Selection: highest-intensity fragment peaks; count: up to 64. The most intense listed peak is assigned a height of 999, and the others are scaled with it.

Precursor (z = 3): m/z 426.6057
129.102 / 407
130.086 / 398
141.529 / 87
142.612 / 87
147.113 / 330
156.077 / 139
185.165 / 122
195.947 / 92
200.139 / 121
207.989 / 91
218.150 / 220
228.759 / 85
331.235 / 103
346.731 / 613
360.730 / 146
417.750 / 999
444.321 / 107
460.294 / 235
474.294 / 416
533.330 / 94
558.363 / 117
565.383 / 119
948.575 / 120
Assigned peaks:
m/z 147.113: y1+ +K
m/z 218.150: y2+ +A
m/z 331.235: y3+ +L
m/z 444.321: y4+ +L
m/z 558.363: y5+ +N
m/z 533.330: y9++
m/z 360.730: b6++
m/z 417.750: b7++ +N
m/z 474.294: b8++ +L
m/z 129.102: y1-H2O+
m/z 130.086: y1-NH3+
m/z 200.139: y2-H2O+
m/z 565.383: b5-H2O+
m/z 185.165: a2+
Call: IVRLTHNLLAK (confidence 99%)
Theoretical neutral mass: 1276.7979 Da; Cleavages seen: 6 of 10; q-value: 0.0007; Stretches of unproven order: I1-V2, R3-H6

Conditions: Biological source: Trichoplusia ni. Sample conditions: strain: High Five cells; material: purified recombinant human UBR4/KCMF1/CALM1 complex with copurified insect proteins; extract: HisTrap affinity and size-exclusion purification. The protease used was trypsin. These are HCD spectra acquired on Orbitrap Exploris 480.